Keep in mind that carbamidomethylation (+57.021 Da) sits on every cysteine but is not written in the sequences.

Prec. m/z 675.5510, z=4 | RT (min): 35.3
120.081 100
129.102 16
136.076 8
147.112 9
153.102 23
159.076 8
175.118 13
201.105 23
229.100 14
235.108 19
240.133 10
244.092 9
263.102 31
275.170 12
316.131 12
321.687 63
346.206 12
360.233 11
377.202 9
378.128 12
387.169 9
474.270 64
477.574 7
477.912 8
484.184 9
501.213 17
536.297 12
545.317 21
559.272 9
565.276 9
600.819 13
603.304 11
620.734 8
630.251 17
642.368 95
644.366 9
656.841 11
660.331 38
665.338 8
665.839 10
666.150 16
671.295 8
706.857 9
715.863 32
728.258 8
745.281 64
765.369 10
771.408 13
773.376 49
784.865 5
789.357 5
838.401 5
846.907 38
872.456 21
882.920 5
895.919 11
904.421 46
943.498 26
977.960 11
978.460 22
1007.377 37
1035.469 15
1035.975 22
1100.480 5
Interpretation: PMSANEDFDFDTEEKATEPANGKR
Est. probability: 99%
Could also be: none found
Modifications: none | Molecular formula: C113H171N31O44S | Calculated mass: 2698.1817 Da | Share of listed intensity explained: 82% | Cleavages seen: 21 of 23 | Source protein: Putative ankyrin repeat domain-containing protein 26-like protein (ANKRD26P1, Q6NSI1) | Protein positions: 278-301 | Precursor neutral mass: 2698.175 Da
Identified fragments:
120.081 100 imm F
129.102 16 ?
136.076 8 ?
147.112 9 ?
153.102 23 ?
159.076 8 internal SA
175.118 13 y1
201.105 23 a2
229.100 14 b2
235.108 19 internal DF-CO
240.133 10 ?
244.092 9 internal NE
263.102 31 internal DF
275.170 12 ?
316.131 12 b3
321.687 63 y6²⁺
346.206 12 ?
360.233 11 y3
377.202 9 y7-H2O²⁺
378.128 12 internal DFD
387.169 9 b4
474.270 64 y4
477.574 7 y13³⁺
477.912 8 y13³⁺ isotope
484.184 9 b5-NH3
501.213 17 b5
536.297 12 y10²⁺
545.317 21 y5
559.272 9 ?
565.276 9 ?
600.819 13 y11²⁺
603.304 11 ?
620.734 8 ?
630.251 17 b6
642.368 95 y6
644.366 9 ?
656.841 11 ?
660.331 38 ?
665.338 8 y12²⁺
665.839 10 y12²⁺ isotope
666.150 16 ?
671.295 8 precursor-NH3⁴⁺
706.857 9 y13-H2O²⁺
715.863 32 y13²⁺
728.258 8 b7-NH3
745.281 64 b7
765.369 10 ?
771.408 13 y7
773.376 49 y14²⁺
784.865 5 ?
789.357 5 ?
838.401 5 y15-NH3²⁺
846.907 38 y15²⁺
872.456 21 y8
882.920 5 ?
895.919 11 y16-NH3²⁺
904.421 46 y16²⁺
943.498 26 y9
977.960 11 y17²⁺
978.460 22 y17²⁺ isotope
1007.377 37 b9
1035.469 15 y18²⁺
1035.975 22 y18²⁺ isotope
1100.480 5 ?

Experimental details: Source organism: Homo sapiens. Protein cleavage by trypsin. Which fragmentation method? HCD.